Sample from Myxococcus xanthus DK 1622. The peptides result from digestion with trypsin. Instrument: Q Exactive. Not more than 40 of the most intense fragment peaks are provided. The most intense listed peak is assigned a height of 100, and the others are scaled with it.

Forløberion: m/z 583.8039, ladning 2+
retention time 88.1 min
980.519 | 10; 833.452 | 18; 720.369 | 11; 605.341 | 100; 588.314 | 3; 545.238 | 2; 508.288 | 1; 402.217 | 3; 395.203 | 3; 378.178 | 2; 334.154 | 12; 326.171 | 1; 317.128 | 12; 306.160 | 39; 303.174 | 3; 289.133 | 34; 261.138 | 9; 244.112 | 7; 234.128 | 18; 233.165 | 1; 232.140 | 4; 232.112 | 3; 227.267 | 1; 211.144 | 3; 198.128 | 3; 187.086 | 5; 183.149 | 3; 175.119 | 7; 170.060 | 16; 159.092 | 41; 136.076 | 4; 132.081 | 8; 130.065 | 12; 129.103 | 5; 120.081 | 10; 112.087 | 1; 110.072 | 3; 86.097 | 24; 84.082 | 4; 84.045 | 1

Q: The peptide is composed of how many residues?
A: The peptide has 9 residues.

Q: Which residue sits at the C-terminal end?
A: R, arginine.

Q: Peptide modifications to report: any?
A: No, nothing to report.

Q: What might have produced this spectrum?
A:
1. WFLDPLYGR (99%)

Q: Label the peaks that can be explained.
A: 175.12 -> y1, 232.14 -> y2, 395.20 -> y3, 508.29 -> y4, 605.34 -> y5, 303.17 -> y5^2, 720.37 -> y6, 833.45 -> y7, 980.52 -> y8, 334.15 -> b2, 378.18 -> y3-NH3, 588.31 -> y5-NH3, 306.16 -> a2, 183.15 -> int. PL-CO, 211.14 -> int. PL, 326.17 -> int. LDP, 86.10 -> imm L/I, 112.09 -> imm R-NH3, 120.08 -> imm F, 136.08 -> imm Y, 159.09 -> imm W

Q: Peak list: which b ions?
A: b2.

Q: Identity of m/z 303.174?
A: The signal at m/z 303.174 corresponds to y5^2, namely the last 5 residues (PLYGR), charge 2+.

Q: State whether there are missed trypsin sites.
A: It has none.

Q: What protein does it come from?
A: Beta-glucosidase (MXAN_6555, Q1CY46), residues 247 to 255.